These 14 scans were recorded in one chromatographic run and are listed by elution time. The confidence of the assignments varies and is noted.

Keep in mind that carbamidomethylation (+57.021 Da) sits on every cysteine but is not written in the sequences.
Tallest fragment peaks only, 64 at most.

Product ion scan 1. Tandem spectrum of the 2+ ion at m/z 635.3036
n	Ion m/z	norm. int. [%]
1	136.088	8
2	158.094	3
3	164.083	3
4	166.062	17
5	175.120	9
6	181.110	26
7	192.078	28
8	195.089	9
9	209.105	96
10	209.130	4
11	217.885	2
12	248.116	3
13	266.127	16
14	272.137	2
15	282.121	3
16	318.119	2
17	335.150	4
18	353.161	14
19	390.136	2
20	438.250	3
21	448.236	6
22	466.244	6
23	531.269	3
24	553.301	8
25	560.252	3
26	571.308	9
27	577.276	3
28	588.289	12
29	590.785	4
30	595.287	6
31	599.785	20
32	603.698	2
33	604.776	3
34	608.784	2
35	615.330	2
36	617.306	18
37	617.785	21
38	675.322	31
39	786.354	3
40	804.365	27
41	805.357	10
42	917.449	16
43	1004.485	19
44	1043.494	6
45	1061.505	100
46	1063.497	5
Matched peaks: 175.120 is y1, 531.269 is y7, 588.289 is y8, 675.322 is y9, 804.365 is y10, 917.449 is y11, 1004.485 is y12, 1061.505 is y13, 599.785 is y14^2, 209.105 is b2, 266.127 is b3, 353.161 is b4, 466.244 is b5, 595.287 is b6, 158.094 is y1-NH3, 272.137 is y3-NH3, 786.354 is y10-H2O, 1043.494 is y13-H2O, 590.785 is y14-H2O^2, 248.116 is b3-H2O, 335.150 is b4-H2O, 448.236 is b5-H2O, 577.276 is b6-H2O, 181.110 is a2, 438.250 is a5, 195.089 is int(HG), 282.121 is int(HGS)
Matches:
#1 AHGSLESGGGGAGGR: near certain
Theoretical neutral mass: 1268.5858 Da | Share of listed intensity explained: 75%

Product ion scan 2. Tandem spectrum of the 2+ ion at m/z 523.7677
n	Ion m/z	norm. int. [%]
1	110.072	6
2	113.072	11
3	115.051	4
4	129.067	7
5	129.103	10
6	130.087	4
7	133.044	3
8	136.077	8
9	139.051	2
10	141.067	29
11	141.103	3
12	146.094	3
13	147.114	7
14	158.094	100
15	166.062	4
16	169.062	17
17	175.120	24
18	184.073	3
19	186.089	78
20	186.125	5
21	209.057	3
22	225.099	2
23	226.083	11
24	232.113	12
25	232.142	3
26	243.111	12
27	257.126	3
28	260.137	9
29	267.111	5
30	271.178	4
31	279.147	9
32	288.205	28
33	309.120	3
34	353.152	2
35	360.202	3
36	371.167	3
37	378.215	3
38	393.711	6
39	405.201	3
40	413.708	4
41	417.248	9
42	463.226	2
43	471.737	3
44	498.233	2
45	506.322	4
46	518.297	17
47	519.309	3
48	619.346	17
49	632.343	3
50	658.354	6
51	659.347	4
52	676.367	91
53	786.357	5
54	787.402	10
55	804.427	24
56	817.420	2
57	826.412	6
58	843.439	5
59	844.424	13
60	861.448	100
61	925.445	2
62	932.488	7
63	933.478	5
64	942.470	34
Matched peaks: 175.120 is y1, 288.205 is y2, 417.248 is y3, 518.297 is y4, 619.346 is y5, 676.367 is y6, 804.427 is y7, 861.448 is y8, 932.488 is y9, 186.089 is b2, 243.111 is b3, 371.167 is b4, 271.178 is y2-NH3, 658.354 is y6-H2O, 659.347 is y6-NH3, 787.402 is y7-NH3, 393.711 is y7-H2O^2, 843.439 is y8-H2O, 844.424 is y8-NH3, 169.062 is b2-NH3, 225.099 is b3-H2O, 226.083 is b3-NH3, 158.094 is a2, 129.067 is int(AG), 257.126 is int(AGQ)
Matches:
#1 NAGQGTTELR: near certain
Theoretical neutral mass: 1045.5152 Da | Share of listed intensity explained: 72%

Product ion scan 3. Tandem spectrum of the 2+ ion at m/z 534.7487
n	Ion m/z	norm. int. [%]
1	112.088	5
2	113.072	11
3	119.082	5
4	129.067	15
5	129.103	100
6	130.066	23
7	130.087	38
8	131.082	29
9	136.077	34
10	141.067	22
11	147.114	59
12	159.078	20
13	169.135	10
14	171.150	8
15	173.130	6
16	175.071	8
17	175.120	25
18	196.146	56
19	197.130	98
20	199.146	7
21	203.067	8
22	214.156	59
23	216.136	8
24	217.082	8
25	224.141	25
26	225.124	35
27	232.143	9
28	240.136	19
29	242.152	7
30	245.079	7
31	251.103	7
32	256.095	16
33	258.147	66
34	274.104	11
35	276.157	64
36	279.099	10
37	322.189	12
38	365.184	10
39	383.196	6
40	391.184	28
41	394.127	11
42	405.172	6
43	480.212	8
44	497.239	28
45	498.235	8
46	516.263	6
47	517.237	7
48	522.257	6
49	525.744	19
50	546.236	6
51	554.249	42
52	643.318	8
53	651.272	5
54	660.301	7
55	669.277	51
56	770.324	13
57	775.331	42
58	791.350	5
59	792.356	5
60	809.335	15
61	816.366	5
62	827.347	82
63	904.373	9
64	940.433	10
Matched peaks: 147.114 is y1, 276.157 is y2, 391.184 is y3, 554.249 is y4, 669.277 is y5, 770.324 is y6, 827.347 is y7, 940.433 is y8, 242.152 is b2, 129.103 is y1-H2O, 130.087 is y1-NH3, 258.147 is y2-H2O, 651.272 is y5-H2O, 809.335 is y7-H2O, 405.172 is y7-H2O^2, 224.141 is b2-H2O, 225.124 is b2-NH3, 383.196 is b4-NH3, 497.239 is b5-H2O, 660.301 is b6-H2O, 775.331 is b7-H2O, 904.373 is b8-H2O, 214.156 is a2, 525.744 is p-H2O^2, 131.082 is int(GT-CO), 141.067 is int(GT-H2O), 159.078 is int(GT), 217.082 is int(TD), 245.079 is int(DE), 251.103 is int(DY-CO), 256.095 is int(GTD-H2O), 274.104 is int(GTD), 279.099 is int(DY), 394.127 is int(DYD), 136.077 is imm. Y
Matches:
#1 QLGTDYDEK: near certain
Theoretical neutral mass: 1067.4771 Da | Share of listed intensity explained: 71%

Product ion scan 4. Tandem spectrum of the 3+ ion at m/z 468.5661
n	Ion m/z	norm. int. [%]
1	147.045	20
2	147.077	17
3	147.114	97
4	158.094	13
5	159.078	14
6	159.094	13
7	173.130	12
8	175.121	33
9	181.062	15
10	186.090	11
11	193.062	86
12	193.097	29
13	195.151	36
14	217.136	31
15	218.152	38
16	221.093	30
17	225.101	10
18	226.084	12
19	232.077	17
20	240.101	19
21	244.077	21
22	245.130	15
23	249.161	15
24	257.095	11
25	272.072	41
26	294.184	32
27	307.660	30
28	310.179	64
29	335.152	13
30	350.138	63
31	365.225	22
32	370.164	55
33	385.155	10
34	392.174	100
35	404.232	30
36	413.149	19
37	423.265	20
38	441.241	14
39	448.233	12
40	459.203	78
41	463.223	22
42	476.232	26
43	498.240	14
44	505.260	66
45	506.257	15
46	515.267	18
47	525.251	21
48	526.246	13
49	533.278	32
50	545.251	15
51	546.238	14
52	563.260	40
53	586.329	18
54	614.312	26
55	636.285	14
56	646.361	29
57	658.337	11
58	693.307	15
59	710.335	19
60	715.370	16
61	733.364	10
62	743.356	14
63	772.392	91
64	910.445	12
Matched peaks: 147.114 is y1, 294.184 is y2, 365.225 is y3, 525.251 is y4, 710.335 is y6, 910.445 is y8, 636.285 is y5-NH3, 693.307 is y6-NH3, 226.084 is b2-H2O, 476.232 is b4-H2O, 563.260 is b5-H2O, 733.364 is b7-H2O
Matches:
#1 ENIHSLGQCAFK: near certain
Theoretical neutral mass: 1402.6663 Da | Share of listed intensity explained: 18%

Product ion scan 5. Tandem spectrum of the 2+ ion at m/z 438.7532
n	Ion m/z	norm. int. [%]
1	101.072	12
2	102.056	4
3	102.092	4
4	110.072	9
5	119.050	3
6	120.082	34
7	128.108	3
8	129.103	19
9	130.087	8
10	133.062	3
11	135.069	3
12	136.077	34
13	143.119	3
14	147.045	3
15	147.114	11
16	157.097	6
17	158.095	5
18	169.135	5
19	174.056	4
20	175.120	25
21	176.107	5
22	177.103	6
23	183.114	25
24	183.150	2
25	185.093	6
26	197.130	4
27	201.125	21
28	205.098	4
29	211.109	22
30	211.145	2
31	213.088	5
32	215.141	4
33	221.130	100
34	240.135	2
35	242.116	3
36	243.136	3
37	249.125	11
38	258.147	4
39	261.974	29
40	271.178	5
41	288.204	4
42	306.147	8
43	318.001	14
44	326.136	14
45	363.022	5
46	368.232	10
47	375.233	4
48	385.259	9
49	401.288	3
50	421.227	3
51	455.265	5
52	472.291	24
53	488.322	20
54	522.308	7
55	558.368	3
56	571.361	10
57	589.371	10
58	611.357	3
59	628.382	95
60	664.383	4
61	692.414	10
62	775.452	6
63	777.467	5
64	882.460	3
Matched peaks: 175.120 is y1, 288.204 is y2, 385.259 is y3, 472.291 is y4, 258.147 is b2, 158.095 is y1-NH3, 271.178 is y2-NH3, 368.232 is y3-NH3, 455.265 is y4-NH3, 240.135 is b2-H2O, 102.056 is imm. E, 120.082 is imm. F
Matches:
#1 KEFSPIR: likely

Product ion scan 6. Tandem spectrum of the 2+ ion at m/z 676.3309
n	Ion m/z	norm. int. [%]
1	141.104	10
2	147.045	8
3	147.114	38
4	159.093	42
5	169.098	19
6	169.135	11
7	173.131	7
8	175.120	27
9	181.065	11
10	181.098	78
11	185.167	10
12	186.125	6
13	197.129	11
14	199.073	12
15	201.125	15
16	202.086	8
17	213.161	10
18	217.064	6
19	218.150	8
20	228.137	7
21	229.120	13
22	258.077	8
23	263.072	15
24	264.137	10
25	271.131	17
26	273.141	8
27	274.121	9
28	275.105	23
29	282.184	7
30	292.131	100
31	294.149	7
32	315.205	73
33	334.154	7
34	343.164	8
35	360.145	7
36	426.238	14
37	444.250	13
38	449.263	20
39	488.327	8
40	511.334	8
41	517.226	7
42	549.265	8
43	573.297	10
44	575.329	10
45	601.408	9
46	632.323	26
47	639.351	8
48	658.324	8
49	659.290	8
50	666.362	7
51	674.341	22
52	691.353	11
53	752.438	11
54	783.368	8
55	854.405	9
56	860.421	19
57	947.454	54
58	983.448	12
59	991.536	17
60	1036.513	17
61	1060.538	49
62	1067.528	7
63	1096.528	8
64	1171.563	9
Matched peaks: 147.114 is y1, 218.150 is y2, 315.205 is y3, 444.250 is y4, 573.297 is y5, 674.341 is y6, 860.421 is y7, 947.454 is y8, 1060.538 is y9, 292.131 is b2, 201.125 is y2-NH3, 426.238 is y4-H2O, 1171.563 is y10-NH3, 274.121 is b2-H2O, 275.105 is b2-NH3, 264.137 is a2, 141.104 is int(PA-CO), 169.098 is int(PA), 360.145 is int(TEE), 159.093 is imm. W
Matches:
#1 YQISWTEEPAK: near certain
Theoretical neutral mass: 1350.6456 Da | Share of listed intensity explained: 51%

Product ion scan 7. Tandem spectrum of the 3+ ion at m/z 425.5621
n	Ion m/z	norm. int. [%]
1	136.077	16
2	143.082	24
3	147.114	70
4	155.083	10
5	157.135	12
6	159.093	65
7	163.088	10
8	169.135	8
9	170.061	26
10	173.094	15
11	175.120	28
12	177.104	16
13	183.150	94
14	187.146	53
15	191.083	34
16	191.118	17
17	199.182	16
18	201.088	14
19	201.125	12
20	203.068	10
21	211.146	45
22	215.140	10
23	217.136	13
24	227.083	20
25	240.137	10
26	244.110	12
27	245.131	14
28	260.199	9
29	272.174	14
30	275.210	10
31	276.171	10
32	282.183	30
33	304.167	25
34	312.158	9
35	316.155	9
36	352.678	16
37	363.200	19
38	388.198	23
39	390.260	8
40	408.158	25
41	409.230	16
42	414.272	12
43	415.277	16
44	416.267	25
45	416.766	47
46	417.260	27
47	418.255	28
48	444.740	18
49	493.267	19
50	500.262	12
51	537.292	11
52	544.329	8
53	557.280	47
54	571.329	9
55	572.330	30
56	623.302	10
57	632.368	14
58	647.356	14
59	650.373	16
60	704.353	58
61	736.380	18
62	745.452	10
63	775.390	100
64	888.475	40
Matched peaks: 175.120 is y1, 276.171 is y2, 363.200 is y3, 500.262 is y4, 557.280 is y5, 704.353 is y6, 352.678 is y6^2, 775.390 is y7, 388.198 is y7^2, 888.475 is y8, 444.740 is y8^2, 493.267 is y9^2, 143.082 is b2, 571.329 is b6, 282.183 is int(PLA)
Matches:
#1 AAFPLAFGHSTR: near certain
Theoretical neutral mass: 1273.6568 Da | Share of listed intensity explained: 30%

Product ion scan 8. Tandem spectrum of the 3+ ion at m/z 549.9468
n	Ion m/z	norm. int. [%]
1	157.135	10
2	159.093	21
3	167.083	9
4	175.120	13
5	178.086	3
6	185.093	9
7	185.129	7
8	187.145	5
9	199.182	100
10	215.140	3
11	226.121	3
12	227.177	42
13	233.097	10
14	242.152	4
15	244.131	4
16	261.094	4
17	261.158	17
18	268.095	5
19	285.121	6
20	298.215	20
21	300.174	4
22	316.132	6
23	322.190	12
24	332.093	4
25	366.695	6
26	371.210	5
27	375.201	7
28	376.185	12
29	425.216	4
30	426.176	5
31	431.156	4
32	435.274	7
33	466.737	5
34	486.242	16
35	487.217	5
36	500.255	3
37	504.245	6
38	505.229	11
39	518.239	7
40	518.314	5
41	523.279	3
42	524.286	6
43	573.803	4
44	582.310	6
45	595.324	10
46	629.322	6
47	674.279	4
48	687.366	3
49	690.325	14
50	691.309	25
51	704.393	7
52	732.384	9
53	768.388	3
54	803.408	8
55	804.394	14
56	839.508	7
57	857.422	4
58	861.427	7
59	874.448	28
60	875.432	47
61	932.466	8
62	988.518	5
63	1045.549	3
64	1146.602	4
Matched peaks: 175.120 is y1, 425.216 is y3, 524.286 is y4, 595.324 is y5, 732.384 is y6, 366.695 is y6^2, 861.427 is y7, 932.466 is y8, 466.737 is y8^2, 1045.549 is y9, 523.279 is y9^2, 1146.602 is y10, 573.803 is y10^2, 261.094 is b2, 629.322 is y11-NH3^2, 233.097 is a2
Matches:
#1 EMLQTLAEHAVSYR: near certain
Theoretical neutral mass: 1646.8086 Da | Share of listed intensity explained: 15%

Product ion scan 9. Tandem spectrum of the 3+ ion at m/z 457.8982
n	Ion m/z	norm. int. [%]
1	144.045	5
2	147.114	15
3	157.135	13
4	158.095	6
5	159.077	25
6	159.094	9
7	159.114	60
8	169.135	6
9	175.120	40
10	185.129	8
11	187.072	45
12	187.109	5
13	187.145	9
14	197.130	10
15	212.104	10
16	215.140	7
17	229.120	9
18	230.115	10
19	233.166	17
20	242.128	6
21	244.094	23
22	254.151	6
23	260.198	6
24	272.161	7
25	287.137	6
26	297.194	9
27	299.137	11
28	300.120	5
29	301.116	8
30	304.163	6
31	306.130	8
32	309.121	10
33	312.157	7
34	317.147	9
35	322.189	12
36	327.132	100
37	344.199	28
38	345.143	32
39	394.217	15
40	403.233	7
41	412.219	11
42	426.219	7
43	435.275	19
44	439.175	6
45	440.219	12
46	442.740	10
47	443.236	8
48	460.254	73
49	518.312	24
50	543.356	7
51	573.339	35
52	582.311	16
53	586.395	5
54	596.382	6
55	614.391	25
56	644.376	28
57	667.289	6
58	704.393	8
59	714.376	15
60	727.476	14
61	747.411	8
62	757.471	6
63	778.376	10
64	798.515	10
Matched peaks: 147.114 is y1, 260.198 is y2, 747.411 is y6, 442.740 is y7^2, 187.109 is b2, 159.114 is a2, 159.094 is imm. W
Matches:
#1 SVDWHEVMQLK: very likely
Theoretical neutral mass: 1370.6653 Da | Share of listed intensity explained: 11%
Probable co-eluting peptide: KLSTIALALGVER, charge 3, m/z 457.62; its peaks: 175.120 is y1, 304.163 is y2, 403.233 is y3, 460.254 is y4, 543.356 is b5, 573.339 is y5, 614.391 is b6, 644.376 is y6, 727.476 is b7, 798.515 is b8

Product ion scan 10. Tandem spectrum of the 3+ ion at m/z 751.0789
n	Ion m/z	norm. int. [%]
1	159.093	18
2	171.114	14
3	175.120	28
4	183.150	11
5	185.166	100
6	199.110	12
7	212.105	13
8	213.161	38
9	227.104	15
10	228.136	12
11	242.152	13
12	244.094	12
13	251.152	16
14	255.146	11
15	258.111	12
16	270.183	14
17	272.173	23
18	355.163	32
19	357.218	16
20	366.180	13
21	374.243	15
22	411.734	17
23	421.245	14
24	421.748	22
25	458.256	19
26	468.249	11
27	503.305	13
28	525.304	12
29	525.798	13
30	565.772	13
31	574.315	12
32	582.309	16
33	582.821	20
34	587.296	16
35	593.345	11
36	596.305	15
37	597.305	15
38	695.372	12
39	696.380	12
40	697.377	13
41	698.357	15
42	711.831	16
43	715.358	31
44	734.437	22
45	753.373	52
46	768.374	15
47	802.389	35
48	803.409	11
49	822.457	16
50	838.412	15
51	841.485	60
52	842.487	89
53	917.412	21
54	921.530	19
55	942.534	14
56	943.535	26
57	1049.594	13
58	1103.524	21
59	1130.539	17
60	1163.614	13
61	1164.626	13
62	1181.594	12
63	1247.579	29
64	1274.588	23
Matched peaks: 374.243 is y3, 841.485 is y7, 421.245 is y7^2, 942.534 is y8, 357.218 is b3, 593.345 is b5
Matches:
#1 KVEVHLDVQNFTPEQIQVK: very likely
Theoretical neutral mass: 2250.2008 Da | Share of listed intensity explained: 10%

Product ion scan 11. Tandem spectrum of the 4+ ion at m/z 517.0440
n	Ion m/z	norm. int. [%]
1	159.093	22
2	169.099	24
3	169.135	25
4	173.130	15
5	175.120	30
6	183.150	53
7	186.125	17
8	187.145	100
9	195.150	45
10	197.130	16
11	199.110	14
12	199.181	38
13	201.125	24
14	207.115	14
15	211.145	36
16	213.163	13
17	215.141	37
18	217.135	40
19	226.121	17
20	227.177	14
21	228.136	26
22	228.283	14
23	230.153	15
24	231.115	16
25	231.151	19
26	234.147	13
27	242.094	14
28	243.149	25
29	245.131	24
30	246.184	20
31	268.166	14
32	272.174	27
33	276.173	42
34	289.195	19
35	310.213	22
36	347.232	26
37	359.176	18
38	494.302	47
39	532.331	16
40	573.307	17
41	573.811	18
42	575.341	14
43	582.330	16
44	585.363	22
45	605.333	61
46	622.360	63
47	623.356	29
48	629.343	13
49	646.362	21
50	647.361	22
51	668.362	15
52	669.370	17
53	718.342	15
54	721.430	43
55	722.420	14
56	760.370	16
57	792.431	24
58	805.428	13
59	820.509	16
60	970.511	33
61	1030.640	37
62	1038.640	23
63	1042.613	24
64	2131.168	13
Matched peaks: 246.184 is y2, 347.232 is y3, 494.302 is y4, 622.360 is y5, 721.430 is y6, 1030.640 is y9, 276.173 is b2, 605.333 is y5-NH3, 310.213 is int(PLV)
Matches:
#1 FKPFSNEGKPLVVQFTVK: very likely
Theoretical neutral mass: 2064.1408 Da | Share of listed intensity explained: 22%

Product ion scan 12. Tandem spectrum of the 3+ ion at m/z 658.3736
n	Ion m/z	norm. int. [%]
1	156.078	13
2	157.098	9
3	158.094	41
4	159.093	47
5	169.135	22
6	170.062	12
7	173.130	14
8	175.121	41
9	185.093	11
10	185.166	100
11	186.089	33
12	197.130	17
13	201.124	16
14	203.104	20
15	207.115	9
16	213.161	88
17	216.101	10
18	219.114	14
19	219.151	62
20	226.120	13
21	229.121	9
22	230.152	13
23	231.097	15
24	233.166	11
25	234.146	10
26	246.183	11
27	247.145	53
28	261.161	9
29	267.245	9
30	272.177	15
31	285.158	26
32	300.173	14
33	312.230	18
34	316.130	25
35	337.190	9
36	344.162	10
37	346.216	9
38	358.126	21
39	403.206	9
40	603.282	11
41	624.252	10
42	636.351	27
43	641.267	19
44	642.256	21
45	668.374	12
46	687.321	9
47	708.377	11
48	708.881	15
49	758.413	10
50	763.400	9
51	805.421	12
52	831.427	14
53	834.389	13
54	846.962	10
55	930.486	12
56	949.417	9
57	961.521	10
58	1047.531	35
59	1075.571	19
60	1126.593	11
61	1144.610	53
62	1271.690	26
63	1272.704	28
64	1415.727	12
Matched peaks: 246.183 is y2, 961.521 is y8, 1075.571 is y9, 1271.690 is y11, 636.351 is y11^2, 1415.727 is y13, 708.377 is y13^2, 213.161 is b2, 312.230 is b3, 185.166 is a2, 346.216 is int(VVF), 708.881 is y13^2+i, 1272.704 is y11+i
Matches:
#1 IVVFVGSPVNTDEKELVK: very likely
Theoretical neutral mass: 1972.0881 Da | Share of listed intensity explained: 29%

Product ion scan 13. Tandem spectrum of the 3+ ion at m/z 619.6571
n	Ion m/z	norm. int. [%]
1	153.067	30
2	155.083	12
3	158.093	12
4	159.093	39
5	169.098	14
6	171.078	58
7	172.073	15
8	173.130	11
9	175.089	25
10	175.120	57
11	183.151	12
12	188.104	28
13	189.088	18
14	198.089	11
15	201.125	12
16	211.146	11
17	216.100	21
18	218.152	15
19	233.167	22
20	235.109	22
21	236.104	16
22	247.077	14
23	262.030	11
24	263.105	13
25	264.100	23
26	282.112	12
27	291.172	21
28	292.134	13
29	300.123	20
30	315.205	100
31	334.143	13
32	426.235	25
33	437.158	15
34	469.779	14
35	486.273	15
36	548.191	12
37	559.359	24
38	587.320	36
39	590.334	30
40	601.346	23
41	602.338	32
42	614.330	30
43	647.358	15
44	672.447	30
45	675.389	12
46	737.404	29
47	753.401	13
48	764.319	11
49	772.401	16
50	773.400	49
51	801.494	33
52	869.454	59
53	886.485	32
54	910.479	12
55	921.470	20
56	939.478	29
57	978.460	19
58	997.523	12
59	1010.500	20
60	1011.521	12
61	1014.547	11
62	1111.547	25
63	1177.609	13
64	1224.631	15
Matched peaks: 175.120 is y1, 614.330 is y5, 772.401 is y7, 869.454 is y8, 172.073 is b2, 158.093 is y1-NH3
Matches:
#1 GNAEIFVSGLPGTPDNLR: very likely
Theoretical neutral mass: 1855.9428 Da | Share of listed intensity explained: 13%

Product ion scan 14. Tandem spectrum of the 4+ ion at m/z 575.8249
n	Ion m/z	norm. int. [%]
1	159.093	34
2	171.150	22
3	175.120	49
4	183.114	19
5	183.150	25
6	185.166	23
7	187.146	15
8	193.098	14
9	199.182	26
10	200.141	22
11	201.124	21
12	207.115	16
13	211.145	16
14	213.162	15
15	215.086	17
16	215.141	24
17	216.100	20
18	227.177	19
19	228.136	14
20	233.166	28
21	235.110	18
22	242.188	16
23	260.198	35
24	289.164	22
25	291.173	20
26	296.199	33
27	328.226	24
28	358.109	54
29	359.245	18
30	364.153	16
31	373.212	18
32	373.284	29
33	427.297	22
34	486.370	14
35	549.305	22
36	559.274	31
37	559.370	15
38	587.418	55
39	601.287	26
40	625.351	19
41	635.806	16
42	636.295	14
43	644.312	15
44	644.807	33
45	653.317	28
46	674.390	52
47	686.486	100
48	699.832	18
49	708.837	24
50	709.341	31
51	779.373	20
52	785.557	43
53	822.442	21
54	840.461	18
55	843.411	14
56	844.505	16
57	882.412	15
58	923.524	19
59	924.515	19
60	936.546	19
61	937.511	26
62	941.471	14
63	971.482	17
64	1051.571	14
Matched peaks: 260.198 is y2, 373.284 is y3, 187.146 is y3^2, 486.370 is y4, 587.418 is y5, 686.486 is y6, 785.557 is y7, 242.188 is b2, 971.482 is b7, 601.287 is b9^2, 644.807 is b10^2, 708.837 is b11^2, 635.806 is b10-H2O^2, 636.295 is b10-NH3^2, 699.832 is b11-H2O^2, 328.226 is int(TIL), 427.297 is int(VTIL), 159.093 is imm. W, 709.341 is b11^2+i
Matches:
#1 IKHDWYQTESQVVVTILIK: near certain
Theoretical neutral mass: 2299.2576 Da | Share of listed intensity explained: 37%

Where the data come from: The biological material was derived from Bombyx mori. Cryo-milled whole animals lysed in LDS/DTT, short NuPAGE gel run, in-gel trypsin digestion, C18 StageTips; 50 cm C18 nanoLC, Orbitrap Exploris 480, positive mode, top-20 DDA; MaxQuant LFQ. Conditions of this sample: material: whole animal; time: egg, freshly laid (white); stage: egg. Proteins were proteolysed with trypsin. Fragmentation by HCD; spectra measured on Orbitrap Exploris 480.